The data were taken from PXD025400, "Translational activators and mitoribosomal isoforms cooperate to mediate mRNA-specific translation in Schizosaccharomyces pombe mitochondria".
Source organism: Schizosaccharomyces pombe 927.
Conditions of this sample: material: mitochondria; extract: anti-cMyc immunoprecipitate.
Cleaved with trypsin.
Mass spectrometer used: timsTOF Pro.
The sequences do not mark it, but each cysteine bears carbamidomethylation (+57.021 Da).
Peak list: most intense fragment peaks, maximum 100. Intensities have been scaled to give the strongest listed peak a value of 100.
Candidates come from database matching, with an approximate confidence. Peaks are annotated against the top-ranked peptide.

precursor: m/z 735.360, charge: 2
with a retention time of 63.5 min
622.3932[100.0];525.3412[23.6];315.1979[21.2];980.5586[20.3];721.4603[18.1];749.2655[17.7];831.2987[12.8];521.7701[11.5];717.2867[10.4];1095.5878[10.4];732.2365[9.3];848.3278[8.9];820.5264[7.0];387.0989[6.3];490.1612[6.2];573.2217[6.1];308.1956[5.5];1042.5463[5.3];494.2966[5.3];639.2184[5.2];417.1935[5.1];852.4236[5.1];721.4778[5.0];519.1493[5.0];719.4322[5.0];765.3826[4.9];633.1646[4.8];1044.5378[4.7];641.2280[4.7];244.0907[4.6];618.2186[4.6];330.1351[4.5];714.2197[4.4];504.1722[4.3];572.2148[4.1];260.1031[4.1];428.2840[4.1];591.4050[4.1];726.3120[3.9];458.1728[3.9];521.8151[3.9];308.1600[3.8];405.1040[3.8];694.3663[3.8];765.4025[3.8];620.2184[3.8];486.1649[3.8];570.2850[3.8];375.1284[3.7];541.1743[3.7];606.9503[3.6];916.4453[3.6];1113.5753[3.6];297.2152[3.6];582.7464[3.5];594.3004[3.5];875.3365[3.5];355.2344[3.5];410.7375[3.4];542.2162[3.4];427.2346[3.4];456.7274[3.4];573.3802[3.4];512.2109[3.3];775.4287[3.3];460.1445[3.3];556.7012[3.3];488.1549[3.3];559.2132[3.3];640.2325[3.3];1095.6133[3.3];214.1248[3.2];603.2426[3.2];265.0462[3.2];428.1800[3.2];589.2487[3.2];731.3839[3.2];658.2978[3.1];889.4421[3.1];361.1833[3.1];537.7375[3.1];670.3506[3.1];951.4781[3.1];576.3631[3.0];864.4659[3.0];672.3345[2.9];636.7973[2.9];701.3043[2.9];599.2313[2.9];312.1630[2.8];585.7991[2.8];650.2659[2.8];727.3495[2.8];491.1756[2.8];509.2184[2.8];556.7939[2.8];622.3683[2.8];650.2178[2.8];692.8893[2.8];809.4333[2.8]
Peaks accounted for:
244.0907	internal NE
308.1956	internal PPL
315.1979	y3
375.1284	b3
387.0989	internal EDC-H2O
405.1040	internal EDC
428.2840	y4
490.1612	b4
504.1722	internal EDCV
519.1493	internal NEDC
525.3412	y5
622.3932	y6
633.1646	b5-NH3
721.4603	y7
732.2365	b6-NH3
749.2655	b6
820.5264	y8
831.2987	b7-NH3
848.3278	b7
980.5586	y9
1095.5878	y10
Sequences that fit:
  MNEDCVVPPLPAK [0.99]
Explained intensity: 50%; Organism: Schizosaccharomyces pombe; Residues whose order the peaks leave open: M1-E3, P11-K13